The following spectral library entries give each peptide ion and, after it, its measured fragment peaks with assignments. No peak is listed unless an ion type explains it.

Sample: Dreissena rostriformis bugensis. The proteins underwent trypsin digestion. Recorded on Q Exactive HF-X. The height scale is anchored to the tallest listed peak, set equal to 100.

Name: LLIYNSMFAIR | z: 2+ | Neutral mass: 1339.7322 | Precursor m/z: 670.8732
Mass       Int.       ion
--------------------------------
120.081    43.7       imm F
136.076    25.0       imm Y
175.119    64.9       y1+
199.181    82.7       a2+
227.175    91.5       b2+
340.259    8.9        b3+
506.309    10.8       y4+
637.352    13.5       y5+
724.381    23.3       y6+
838.423    62.6       y7+
1001.484   100.0      y8+
1114.569   50.0       y9+
Certainty: almost certain